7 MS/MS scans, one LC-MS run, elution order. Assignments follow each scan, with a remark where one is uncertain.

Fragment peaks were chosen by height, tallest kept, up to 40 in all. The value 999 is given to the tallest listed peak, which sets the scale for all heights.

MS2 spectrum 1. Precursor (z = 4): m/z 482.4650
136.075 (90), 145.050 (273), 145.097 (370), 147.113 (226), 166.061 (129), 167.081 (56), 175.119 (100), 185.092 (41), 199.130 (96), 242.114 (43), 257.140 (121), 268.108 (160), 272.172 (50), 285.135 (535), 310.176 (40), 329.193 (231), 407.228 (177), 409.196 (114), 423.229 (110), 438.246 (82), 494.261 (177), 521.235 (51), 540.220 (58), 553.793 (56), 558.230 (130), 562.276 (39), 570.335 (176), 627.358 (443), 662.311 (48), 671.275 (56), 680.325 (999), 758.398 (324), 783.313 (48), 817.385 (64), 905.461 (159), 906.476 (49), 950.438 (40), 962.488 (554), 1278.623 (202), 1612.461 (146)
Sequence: not identified
Observed mass: 1925.831 Da

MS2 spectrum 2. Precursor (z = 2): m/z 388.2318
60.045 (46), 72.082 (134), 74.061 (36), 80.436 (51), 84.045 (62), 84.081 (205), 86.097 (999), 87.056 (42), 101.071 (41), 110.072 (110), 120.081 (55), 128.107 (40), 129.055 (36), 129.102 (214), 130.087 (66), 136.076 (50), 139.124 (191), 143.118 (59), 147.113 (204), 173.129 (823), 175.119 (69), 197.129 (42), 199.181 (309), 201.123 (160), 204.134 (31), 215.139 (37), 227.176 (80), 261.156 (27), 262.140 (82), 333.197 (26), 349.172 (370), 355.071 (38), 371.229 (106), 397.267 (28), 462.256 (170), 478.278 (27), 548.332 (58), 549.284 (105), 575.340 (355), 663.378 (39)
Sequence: SILISDK
Conf.: fairly confident
Modifications: none | Error: +0.4 ppm | Bonds covered: 5 of 6 | Observed mass: 774.449 Da
Assignments:
m/z 60.045: a1
m/z 84.081: immonium K-17
m/z 86.097: immonium L/I
m/z 129.102: y1-18
m/z 130.087: y1-17
m/z 147.113: y1
m/z 173.129: a2
m/z 199.181: internal IL-28
m/z 201.123: b2
m/z 227.176: internal IL
m/z 262.140: y2
m/z 349.172: y3
m/z 462.256: y4
m/z 575.340: y5

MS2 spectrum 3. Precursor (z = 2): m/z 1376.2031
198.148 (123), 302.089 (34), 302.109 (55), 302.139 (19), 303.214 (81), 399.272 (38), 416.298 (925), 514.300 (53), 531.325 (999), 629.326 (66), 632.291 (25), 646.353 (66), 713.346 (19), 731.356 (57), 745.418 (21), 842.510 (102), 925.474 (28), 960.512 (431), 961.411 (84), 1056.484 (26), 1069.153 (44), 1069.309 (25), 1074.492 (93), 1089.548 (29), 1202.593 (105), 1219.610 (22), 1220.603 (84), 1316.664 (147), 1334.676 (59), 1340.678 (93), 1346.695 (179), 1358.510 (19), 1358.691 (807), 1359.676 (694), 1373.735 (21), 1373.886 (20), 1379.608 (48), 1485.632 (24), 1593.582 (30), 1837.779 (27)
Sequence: unknown
Observed mass: 2750.392 Da

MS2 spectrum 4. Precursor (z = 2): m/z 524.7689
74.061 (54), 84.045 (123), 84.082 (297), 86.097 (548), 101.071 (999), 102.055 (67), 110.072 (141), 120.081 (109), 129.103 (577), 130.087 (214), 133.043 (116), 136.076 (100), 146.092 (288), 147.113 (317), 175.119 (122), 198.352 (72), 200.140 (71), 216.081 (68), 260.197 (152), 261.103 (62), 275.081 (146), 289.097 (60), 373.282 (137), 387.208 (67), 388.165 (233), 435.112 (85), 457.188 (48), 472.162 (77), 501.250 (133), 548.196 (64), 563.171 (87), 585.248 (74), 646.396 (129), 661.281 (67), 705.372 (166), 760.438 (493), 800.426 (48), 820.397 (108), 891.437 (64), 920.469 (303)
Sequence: unidentified
Observed mass: 1047.523 Da

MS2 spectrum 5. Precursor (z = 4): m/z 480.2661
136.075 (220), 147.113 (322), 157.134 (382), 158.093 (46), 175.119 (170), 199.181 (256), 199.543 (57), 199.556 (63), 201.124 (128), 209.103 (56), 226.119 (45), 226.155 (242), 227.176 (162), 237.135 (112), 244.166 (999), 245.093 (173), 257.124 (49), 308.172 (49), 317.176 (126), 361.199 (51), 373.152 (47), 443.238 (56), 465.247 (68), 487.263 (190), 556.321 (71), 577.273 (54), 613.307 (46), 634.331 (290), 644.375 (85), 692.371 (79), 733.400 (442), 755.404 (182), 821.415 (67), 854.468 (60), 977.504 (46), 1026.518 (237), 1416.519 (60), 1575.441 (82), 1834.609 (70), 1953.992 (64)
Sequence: ALERVEGVEGVAHVIDPK
Conf.: tentative
Observed mass: 1917.035 Da
Assignments:
m/z 147.113: y1
m/z 157.134: a2
m/z 226.155: y2-18
m/z 244.166: y2
m/z 308.172: internal VAH
m/z 465.247: internal HVID
m/z 755.404: b7
m/z 854.468: b8

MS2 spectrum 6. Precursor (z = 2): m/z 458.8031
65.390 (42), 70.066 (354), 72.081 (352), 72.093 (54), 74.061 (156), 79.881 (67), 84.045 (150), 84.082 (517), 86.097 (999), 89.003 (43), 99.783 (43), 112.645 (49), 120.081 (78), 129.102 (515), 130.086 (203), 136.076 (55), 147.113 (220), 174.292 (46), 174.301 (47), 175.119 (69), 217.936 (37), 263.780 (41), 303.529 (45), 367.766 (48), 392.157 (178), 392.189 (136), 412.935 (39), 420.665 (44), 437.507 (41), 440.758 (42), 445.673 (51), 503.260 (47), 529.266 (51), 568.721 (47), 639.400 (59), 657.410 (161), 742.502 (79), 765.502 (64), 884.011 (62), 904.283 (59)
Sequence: unknown
Observed mass: 915.592 Da

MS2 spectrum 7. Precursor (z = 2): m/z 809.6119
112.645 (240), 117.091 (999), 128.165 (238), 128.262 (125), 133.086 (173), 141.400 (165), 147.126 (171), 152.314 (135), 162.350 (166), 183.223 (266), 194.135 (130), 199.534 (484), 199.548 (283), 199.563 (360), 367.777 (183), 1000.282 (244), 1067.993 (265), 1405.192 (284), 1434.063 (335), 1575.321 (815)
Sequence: unknown
Observed mass: 1617.209 Da

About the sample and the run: This sample is of Schistosoma mansoni origin. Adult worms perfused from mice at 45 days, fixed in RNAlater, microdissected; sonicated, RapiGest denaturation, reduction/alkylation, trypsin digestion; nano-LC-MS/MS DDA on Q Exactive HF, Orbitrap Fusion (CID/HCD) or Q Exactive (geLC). Recorded for this sample: material: esophageal fragment; time: adult, 45 days after mouse infection. Proteins were subjected to digestion with trypsin.